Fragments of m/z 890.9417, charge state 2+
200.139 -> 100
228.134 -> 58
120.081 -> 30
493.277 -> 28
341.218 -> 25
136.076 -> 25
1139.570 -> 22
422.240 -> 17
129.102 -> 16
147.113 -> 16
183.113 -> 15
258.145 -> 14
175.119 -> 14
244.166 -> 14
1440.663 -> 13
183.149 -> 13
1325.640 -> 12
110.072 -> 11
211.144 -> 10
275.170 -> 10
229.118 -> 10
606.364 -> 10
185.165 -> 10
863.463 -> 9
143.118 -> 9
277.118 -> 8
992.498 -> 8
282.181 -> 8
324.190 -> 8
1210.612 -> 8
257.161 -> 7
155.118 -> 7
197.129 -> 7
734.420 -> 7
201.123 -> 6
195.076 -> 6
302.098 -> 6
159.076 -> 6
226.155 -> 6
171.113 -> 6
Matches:
1) NLLDN[Deamidated]AFEEQIAFQK (confidence 0.99)
Chemical formula: C80H121N19O27
Monoisotopic mass: 1779.8679 Da
Taxon: Spodoptera frugiperda
Order taken from the database: N1-L2
Ion assignments: imm(F) (120.081) | y1-H2O (129.102) | y1 (147.113) | a2 (200.139) | int. LD-CO (201.123) | b2 (228.134) | int. LD (229.118) | y2-H2O (257.161) | y2-NH3 (258.145) | y2 (275.170) | int. FE (277.118) | int. DN[Deamidated]A (302.098) | b3-NH3 (324.190) | b3 (341.218) | y3 (422.240) | y4 (493.277) | y5 (606.364) | y6 (734.420) | y7 (863.463) | y8 (992.498) | y9 (1139.570) | y10 (1210.612) | y11 (1325.640) | y12 (1440.663)

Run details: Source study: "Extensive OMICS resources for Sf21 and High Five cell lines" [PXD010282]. Organisms in this study: Spodoptera frugiperda and Trichoplusia ni. The sample: strain: Sf21; material: cells; extract: tryptic peptides, high pH reversed-phase prefractionated; method: MaxQuant Andromeda peak list, HCD FTMS. Digestion protease: trypsin. Note that fragments of known charge are reported as if singly charged.